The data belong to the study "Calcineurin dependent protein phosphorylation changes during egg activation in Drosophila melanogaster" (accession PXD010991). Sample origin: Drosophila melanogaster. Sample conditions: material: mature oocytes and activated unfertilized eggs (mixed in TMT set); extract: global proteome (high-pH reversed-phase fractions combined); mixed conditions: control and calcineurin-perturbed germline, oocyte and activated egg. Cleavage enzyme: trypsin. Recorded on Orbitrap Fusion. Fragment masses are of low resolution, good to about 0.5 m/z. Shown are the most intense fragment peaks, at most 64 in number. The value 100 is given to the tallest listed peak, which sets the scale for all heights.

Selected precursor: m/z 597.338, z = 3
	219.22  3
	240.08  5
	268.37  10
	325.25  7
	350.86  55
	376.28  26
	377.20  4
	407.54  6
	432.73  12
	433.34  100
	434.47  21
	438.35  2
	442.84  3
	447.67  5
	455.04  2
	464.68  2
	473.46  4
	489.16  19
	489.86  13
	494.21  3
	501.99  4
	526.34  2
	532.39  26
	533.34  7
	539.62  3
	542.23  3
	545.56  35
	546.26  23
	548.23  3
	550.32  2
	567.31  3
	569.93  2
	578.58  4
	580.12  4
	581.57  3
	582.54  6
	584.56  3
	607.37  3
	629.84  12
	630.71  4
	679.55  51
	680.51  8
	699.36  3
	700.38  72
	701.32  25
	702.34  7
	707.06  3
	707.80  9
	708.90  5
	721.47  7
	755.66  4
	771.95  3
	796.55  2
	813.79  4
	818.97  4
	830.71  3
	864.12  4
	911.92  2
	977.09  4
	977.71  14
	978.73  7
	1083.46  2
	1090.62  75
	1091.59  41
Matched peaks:
  376.28 y1
  433.34 y2
  532.39 y3
  700.38 y5
  350.86 y5++
  432.73 b7++
  489.16 b8++
  1090.62 b9
  546.26 b9++
  629.84 b11++
  679.55 b12++
  707.80 b13++
  796.55 y6-NH3
  377.20 y1 13C
  434.47 y2 13C
  533.34 y3 13C
  701.32 y5 13C
  1091.59 b9 13C
Peptide: (tmt)-AS(ph)GGPNALLPAVGK(tmt) 99%
Theoretical neutral mass: 1788.9905 Da
Intensity explained: 71%
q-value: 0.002
Protein match: Heat shock protein 27 (Hsp27, P02518)
Protein positions: 74-87
Order taken from the database: A1-A7, P10-A11